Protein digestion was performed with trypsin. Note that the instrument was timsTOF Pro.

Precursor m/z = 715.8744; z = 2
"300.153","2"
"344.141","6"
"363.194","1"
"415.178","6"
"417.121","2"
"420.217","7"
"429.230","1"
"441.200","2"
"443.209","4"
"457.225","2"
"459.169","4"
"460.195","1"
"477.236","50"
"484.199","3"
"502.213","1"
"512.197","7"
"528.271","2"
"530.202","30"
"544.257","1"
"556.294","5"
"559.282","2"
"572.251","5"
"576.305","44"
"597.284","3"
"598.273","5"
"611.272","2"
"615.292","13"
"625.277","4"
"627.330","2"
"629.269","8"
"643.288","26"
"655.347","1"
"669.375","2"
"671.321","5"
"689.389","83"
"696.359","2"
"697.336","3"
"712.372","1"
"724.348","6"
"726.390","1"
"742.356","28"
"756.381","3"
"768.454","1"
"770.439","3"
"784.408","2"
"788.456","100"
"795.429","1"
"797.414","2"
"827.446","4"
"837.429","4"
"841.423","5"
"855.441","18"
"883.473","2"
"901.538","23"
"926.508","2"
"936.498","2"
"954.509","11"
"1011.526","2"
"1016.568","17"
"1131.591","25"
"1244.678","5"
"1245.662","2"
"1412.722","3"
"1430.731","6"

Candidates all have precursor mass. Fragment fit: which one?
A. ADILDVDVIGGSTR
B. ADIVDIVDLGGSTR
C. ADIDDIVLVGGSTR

Answer: C
The counts of b and y ions that match are 13 for A, 11 for B and 18 for C.

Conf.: very high
Ions assigned: {"363.19": "y3+", "420.22": "y4+", "477.24": "y5+", "576.31": "y6+", "689.39": "y7+", "788.46": "y8+", "901.54": "y9+", "1016.57": "y10+", "1131.59": "y11+", "1244.68": "y12+", "300.15": "b3+", "415.18": "b4+", "530.20": "b5+", "643.29": "b6+", "742.36": "b7+", "855.44": "b8+", "954.51": "b9+", "1011.53": "b10+", "559.28": "y6-NH3+", "770.44": "y8-H2O+", "512.20": "b5-H2O+", "625.28": "b6-H2O+", "724.35": "b7-H2O+", "837.43": "b8-H2O+", "936.50": "b9-H2O+", "502.21": "a5+", "615.29": "a6+", "827.45": "a8+", "926.51": "a9+", "1430.73": "precursor+", "344.14": "int(DID)", "443.21": "int(DDIV)", "457.23": "int(IDDI)", "459.17": "int(DIDD)"}